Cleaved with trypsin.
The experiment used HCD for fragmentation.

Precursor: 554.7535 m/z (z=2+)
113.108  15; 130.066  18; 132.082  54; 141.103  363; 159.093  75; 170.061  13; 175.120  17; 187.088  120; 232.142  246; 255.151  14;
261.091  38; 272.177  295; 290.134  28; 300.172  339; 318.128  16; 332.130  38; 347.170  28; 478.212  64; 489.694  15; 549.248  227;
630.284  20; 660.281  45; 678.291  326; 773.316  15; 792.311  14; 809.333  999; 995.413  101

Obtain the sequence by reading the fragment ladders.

The precursor is at m/z 554.7535, its charge is 2+, and its neutral mass is 1107.492 Da.

From a start of water plus a proton (19.018), the y ions read from the C-terminal end:
y1 175.120: +156.102 = R
y2 232.142: +57.022 = G
y3 347.170: +115.028 = D
y4 478.212: +131.042 = M
y5 549.248: +71.036 = A
y6 678.291: +129.043 = E
y7 809.333: +131.042 = M
y8 995.413: +186.080 = W
Gap from the last y ion to MH+: 113.09 = L/I

Peptide: LWMEAMDGR | calculated mass: 1107.484 Da. The masses do not tell L from I, so that choice is not read from the ladders.

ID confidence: 99%
Peaks accounted for:
ion	m/z
Imm-W	159.093
y1	175.120
y2	232.142
internal ME	261.091
a2	272.177
internal WM-CO	290.134
b2	300.172
internal WM	318.128
internal MEA	332.130
y3	347.170
y4	478.212
y8-NH3++	489.694
y5	549.248
y6-H2O	660.281
y6	678.291
y7-NH3	792.311
y7	809.333
y8	995.413